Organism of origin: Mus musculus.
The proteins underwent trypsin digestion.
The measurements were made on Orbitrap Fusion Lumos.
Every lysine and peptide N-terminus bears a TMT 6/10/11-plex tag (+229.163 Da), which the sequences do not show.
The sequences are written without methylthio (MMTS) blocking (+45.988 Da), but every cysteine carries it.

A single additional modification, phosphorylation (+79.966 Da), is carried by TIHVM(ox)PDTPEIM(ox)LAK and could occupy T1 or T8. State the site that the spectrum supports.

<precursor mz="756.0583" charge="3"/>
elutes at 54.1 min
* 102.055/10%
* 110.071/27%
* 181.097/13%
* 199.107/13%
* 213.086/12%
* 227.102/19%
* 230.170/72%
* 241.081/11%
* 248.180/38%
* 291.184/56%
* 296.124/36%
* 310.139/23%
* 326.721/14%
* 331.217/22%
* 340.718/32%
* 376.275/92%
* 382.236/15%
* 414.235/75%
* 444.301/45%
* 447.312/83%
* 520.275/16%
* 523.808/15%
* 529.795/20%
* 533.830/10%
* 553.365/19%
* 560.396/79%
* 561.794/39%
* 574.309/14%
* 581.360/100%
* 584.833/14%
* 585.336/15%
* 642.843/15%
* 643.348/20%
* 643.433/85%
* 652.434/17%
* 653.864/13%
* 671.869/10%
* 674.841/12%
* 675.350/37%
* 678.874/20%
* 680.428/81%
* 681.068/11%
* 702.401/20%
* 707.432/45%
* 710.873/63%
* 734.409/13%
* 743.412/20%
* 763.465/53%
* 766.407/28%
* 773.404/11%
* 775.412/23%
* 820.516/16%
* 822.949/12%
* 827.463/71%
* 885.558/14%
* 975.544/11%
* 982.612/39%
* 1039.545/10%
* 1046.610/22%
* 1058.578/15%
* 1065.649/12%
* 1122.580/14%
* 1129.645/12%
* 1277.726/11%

Ion(s) b5²⁺ at 414.235, b3 at 581.360 and b4 at 680.428: match for T8, no match for T1. The residue carrying it is T8: TIHVM(ox)PDT(ph)PEIM(ox)LAK.

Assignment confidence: 99%
Annotation: 376.275: y1, 447.312: y2, 560.396: y3, 707.432: y4, 820.516: y5, 1046.610: y7, 523.808: y7²⁺, 331.217: b1, 444.301: b2, 581.360: b3, 291.184: b3²⁺, 680.428: b4, 340.718: b4²⁺, 827.463: b5, 414.235: b5²⁺, 1039.545: b7, 520.275: b7²⁺, 643.433: y4-CH4SO, 885.558: y6-CH4SO, 982.612: y7-CH4SO, 1129.645: y8-H3PO4, 763.465: b5-CH4SO, 975.544: b7-CH4SO, 1122.580: b8-H3PO4, 561.794: b8-H3PO4²⁺, 674.841: b10-H3PO4²⁺, 553.365: a3, 652.434: a4, 199.107: int. PE-CO, 213.086: int. PD, 227.102: int. PE, 102.055: imm(E), 110.071: imm(H), 230.170: whole tag